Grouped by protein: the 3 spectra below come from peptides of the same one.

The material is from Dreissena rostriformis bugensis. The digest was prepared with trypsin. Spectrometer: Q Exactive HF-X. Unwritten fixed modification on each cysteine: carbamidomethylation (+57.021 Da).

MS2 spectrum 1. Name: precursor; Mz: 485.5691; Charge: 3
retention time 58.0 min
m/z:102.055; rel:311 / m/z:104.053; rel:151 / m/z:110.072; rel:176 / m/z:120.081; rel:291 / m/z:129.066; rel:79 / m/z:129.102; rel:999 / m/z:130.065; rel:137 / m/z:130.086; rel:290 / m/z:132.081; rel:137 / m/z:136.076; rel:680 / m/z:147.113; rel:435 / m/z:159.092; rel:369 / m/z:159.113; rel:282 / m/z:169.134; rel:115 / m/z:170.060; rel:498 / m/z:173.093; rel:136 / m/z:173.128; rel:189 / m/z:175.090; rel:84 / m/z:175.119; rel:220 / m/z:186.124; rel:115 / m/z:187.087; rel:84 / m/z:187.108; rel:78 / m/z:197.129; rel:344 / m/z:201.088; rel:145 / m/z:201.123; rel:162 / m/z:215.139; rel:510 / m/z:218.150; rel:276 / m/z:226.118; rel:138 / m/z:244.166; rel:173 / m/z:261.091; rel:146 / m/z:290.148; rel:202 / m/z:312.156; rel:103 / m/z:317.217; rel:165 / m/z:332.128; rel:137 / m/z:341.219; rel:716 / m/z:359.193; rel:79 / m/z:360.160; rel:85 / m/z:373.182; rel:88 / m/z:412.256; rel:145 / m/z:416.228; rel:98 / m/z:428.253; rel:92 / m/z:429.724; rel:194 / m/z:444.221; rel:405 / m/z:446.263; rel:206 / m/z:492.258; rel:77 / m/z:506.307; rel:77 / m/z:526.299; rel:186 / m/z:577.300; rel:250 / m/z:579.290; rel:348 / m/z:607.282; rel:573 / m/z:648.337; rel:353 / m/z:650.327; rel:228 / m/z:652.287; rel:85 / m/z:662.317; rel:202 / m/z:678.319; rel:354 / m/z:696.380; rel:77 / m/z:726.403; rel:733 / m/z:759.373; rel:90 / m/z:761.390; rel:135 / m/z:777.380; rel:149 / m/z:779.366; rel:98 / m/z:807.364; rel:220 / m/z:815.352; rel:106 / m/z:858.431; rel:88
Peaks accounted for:
immonium E 102.055
immonium M 104.053
y1-H2O 129.102
y1-NH3 130.086
immonium Y 136.076
y1 147.113
y3²⁺ 159.113
y2-NH3 201.123
y2 218.150
y3 317.217
EAM internal 332.128
MEV internal 360.160
b3 373.182
a4 416.228
y4-H2O 428.253
b4 444.221
y4 446.263
y5 577.300
a5 579.290
b5 607.282
y6 648.337
a6 650.327
b6 678.319
y7-H2O 759.373
y7 777.380
a7 779.366
b7 807.364
Leading candidate: SREAYAEAMEVAK [almost certain, 99%]

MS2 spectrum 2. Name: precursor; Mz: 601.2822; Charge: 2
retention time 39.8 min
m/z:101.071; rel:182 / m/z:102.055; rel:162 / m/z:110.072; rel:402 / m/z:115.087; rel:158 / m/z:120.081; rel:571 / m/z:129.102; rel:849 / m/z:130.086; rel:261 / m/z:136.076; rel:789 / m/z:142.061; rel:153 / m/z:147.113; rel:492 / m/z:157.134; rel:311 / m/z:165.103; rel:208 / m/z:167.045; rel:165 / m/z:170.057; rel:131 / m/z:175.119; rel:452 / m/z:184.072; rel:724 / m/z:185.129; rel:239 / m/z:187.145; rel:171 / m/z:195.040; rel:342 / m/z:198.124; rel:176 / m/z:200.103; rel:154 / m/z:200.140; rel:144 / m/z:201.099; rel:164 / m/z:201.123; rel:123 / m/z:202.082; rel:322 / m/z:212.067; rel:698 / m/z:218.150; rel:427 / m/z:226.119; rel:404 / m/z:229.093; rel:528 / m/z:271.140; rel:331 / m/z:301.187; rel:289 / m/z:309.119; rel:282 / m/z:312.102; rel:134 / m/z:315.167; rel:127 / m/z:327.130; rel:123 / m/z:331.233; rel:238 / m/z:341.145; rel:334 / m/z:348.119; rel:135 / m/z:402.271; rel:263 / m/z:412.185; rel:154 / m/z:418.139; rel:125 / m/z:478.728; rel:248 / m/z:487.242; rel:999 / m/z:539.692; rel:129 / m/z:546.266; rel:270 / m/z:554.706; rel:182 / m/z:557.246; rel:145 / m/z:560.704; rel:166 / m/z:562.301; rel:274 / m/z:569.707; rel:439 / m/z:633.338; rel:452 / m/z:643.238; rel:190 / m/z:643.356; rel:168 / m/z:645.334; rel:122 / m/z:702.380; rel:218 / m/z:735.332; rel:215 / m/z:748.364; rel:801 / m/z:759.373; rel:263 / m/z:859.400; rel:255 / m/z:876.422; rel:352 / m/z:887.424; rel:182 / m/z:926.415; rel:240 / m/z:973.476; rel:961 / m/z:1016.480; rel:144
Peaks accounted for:
immonium Q 101.071
y1-H2O 129.102
y1-NH3 130.086
y1 147.113
y2-H2O 200.140
a2 201.099
y2-NH3 201.123
b2-NH3 212.067
y2 218.150
b2 229.093
b3-NH3 309.119
y3 331.233
PQD internal 341.145
y4 402.271
PQDA internal 412.185
DACA internal 418.139
y9-NH3²⁺ 478.728
y9²⁺ 487.242
y5 562.301
y6 633.338
y7 748.364
y8-NH3 859.400
y8 876.422
y9 973.476
Leading candidate: NNPQDACALAK [almost certain, 99%]

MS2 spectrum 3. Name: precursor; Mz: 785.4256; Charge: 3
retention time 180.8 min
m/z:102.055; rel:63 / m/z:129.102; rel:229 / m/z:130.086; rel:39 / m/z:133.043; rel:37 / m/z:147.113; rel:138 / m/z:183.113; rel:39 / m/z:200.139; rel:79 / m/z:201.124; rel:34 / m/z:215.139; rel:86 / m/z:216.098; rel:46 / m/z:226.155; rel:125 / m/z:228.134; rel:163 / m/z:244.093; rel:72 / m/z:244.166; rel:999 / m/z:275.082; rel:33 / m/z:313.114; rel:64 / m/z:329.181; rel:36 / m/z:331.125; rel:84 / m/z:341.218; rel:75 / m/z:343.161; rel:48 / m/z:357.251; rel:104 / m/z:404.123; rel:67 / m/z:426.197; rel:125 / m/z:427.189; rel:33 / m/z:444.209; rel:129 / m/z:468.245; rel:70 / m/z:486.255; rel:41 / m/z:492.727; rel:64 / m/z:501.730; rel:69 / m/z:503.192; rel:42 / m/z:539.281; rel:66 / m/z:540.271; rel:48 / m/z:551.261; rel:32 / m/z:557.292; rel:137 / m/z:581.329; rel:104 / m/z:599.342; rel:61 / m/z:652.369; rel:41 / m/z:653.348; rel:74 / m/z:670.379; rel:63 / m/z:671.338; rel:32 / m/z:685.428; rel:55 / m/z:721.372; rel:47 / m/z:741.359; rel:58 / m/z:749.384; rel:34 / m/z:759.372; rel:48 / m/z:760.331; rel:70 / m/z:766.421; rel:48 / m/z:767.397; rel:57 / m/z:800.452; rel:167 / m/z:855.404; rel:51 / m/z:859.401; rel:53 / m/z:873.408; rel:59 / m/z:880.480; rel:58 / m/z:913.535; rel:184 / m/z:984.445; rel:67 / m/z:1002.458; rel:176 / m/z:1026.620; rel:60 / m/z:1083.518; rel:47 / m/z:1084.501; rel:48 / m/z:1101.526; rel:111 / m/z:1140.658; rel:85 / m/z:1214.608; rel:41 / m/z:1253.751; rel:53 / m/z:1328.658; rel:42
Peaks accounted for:
a1 102.055
y1-H2O 129.102
y1-NH3 130.086
immonium C(cam) 133.043
y1 147.113
LN-CO internal 200.139
a2 215.139
NT internal 216.098
y2-H2O 226.155
LN internal 228.134
NE internal 244.093
y2 244.166
CN internal 275.082
DNT-H2O internal 313.114
NTL internal 329.181
DNT internal 331.125
LNL internal 341.218
NEV internal 343.161
y3 357.251
CNE internal 404.123
LDNT internal 444.209
b4-H2O 468.245
b4 486.255
b8-H2O²⁺ 492.727
b8²⁺ 501.730
DICN internal 503.192
b9²⁺ 551.261
b5-H2O 581.329
b5 599.342
y6 685.428
b12²⁺ 721.372
b6-H2O 741.359
b6 759.372
y7 800.452
b7-H2O 855.404
b7 873.408
y8 913.535
b8-H2O 984.445
b8 1002.458
y9 1026.620
b9-H2O 1083.518
b9-NH3 1084.501
b9 1101.526
y10 1140.658
b10 1214.608
y11 1253.751
b11 1328.658
Leading candidate: ELKDICNEVLNLLDNTLIPK [almost certain, 99%]

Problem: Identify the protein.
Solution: 14-3-3 domain-containing protein (DPMN_187485, A0A9D4I938, Dreissena polymorpha).

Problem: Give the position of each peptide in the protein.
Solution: ELKDICNEVLNLLDNTLIPK (91-110), SREAYAEAMEVAK (155-167), NNPQDACALAK (192-202).

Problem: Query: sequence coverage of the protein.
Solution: Coverage 18% (44/251 residues).